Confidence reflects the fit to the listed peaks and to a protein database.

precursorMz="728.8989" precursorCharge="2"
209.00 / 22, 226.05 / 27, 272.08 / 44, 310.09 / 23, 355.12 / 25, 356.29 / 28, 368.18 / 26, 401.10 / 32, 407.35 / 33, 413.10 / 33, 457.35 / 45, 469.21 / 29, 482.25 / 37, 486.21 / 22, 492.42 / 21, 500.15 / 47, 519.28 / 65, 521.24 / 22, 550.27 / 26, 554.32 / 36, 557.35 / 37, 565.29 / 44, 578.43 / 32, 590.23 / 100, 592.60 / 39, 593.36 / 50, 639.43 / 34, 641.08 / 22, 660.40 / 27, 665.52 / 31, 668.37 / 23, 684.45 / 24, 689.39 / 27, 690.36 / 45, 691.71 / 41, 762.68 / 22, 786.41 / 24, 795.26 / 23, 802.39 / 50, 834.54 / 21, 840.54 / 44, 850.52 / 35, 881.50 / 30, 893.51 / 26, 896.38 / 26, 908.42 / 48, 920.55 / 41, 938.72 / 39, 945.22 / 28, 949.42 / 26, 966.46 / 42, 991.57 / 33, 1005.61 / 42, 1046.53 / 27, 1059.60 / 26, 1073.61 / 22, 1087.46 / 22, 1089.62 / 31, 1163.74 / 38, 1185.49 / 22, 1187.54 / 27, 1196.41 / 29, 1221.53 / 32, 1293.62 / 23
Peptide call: AVAAAQE(me)IVAGGSGGGK 40%
Fragment ions:
209.00 / 22 (n/a), 226.05 / 27 (n/a), 272.08 / 44 (n/a), 310.09 / 23 (n/a), 355.12 / 25 (n/a), 356.29 / 28 (a5), 368.18 / 26 (n/a), 401.10 / 32 (n/a), 407.35 / 33 (n/a), 413.10 / 33 (n/a), 457.35 / 45 (n/a), 469.21 / 29 (n/a), 482.25 / 37 (n/a), 486.21 / 22 (n/a), 492.42 / 21 (n/a), 500.15 / 47 (n/a), 519.28 / 65 (y7), 521.24 / 22 (n/a), 550.27 / 26 (n/a), 554.32 / 36 (n/a), 557.35 / 37 (n/a), 565.29 / 44 (n/a), 578.43 / 32 (n/a), 590.23 / 100 (y8), 592.60 / 39 (n/a), 593.36 / 50 (n/a), 639.43 / 34 (n/a), 641.08 / 22 (n/a), 660.40 / 27 (n/a), 665.52 / 31 (n/a), 668.37 / 23 (n/a), 684.45 / 24 (n/a), 689.39 / 27 (y9), 690.36 / 45 (n/a), 691.71 / 41 (n/a), 762.68 / 22 (n/a), 786.41 / 24 (n/a), 795.26 / 23 (n/a), 802.39 / 50 (y10), 834.54 / 21 (n/a), 840.54 / 44 (n/a), 850.52 / 35 (n/a), 881.50 / 30 (n/a), 893.51 / 26 (n/a), 896.38 / 26 (n/a), 908.42 / 48 (n/a), 920.55 / 41 (b10-18), 938.72 / 39 (n/a), 945.22 / 28 (n/a), 949.42 / 26 (n/a), 966.46 / 42 (n/a), 991.57 / 33 (n/a), 1005.61 / 42 (n/a), 1046.53 / 27 (n/a), 1059.60 / 26 (n/a), 1073.61 / 22 (y12), 1087.46 / 22 (n/a), 1089.62 / 31 (n/a), 1163.74 / 38 (n/a), 1185.49 / 22 (n/a), 1187.54 / 27 (n/a), 1196.41 / 29 (b14), 1221.53 / 32 (n/a), 1293.62 / 23 (b16-17)

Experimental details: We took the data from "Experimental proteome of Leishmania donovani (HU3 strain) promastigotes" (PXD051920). Sample from Leishmania donovani. Conditions of this sample: strain: HU3; material: promastigote cells; time: mid-logarithmic growth phase; medium: RPMI with 10% fetal bovine serum and hemin. The sample was digested using trypsin. Instrument = LTQ Orbitrap Velos. Fragment m/z values are accurate only to about 0.5.